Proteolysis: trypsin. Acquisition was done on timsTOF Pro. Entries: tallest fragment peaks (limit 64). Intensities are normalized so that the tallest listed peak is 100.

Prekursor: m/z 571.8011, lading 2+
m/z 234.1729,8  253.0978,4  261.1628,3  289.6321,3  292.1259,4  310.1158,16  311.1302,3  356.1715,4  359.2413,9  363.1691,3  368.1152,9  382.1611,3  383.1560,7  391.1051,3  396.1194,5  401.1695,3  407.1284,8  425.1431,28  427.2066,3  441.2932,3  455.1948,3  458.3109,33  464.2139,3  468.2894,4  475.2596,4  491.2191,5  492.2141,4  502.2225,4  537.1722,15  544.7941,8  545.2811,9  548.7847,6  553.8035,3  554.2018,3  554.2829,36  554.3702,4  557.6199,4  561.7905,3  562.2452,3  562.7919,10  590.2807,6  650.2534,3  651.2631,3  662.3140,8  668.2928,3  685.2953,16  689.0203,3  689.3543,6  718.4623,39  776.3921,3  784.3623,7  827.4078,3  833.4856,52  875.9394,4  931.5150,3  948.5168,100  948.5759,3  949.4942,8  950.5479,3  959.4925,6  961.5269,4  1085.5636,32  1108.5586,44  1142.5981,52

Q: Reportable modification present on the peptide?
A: Modifications to report: none.

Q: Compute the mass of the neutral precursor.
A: It comes to 1141.588 Da, via (m/z − 1.00728) × 2.

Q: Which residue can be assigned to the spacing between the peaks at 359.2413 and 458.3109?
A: Observed 99.0696, residue mass 99.0684, matched to valine (V).

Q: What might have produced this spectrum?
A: GHDDFIVALR
Est. probability: 99%

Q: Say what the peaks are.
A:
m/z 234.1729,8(?)  253.0978,4(?)  261.1628,3(FI internal)  289.6321,3(?)  292.1259,4(?)  310.1158,16(b3)  311.1302,3(?)  356.1715,4(?)  359.2413,9(y3)  363.1691,3(?)  368.1152,9(?)  382.1611,3(?)  383.1560,7(?)  391.1051,3(?)  396.1194,5(?)  401.1695,3(?)  407.1284,8(b4-H2O)  425.1431,28(b4)  427.2066,3(?)  441.2932,3(?)  455.1948,3(?)  458.3109,33(y4)  464.2139,3(?)  468.2894,4(?)  475.2596,4(DFIV internal)  491.2191,5(?)  492.2141,4(?)  502.2225,4(?)  537.1722,15(?)  544.7941,8(?)  545.2811,9(?)  548.7847,6(?)  553.8035,3(?)  554.2018,3(b5-H2O)  554.2829,36(?)  554.3702,4(y5-NH3)  557.6199,4(?)  561.7905,3(?)  562.2452,3(?)  562.7919,10(p-H2O^2+)  590.2807,6(?)  650.2534,3(?)  651.2631,3(?)  662.3140,8(?)  668.2928,3(?)  685.2953,16(b6)  689.0203,3(?)  689.3543,6(?)  718.4623,39(y6)  776.3921,3(?)  784.3623,7(b7)  827.4078,3(?)  833.4856,52(y7)  875.9394,4(?)  931.5150,3(?)  948.5168,100(y8)  948.5759,3(?)  949.4942,8(?)  950.5479,3(?)  959.4925,6(?)  961.5269,4(?)  1085.5636,32(y9)  1108.5586,44(?)  1142.5981,52(p)

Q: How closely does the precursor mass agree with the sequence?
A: Computed m/z 571.8013, giving -0.3 ppm error.

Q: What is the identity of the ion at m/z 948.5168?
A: mz=948.5168; ion=y8; description=the last 8 residues (DDFIVALR), charge 1+

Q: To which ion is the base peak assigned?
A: m/z 948.5168 is assigned as y8, that is, the last 8 residues (DDFIVALR), charge 1+.

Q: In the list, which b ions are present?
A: b3, b4, b6 and b7.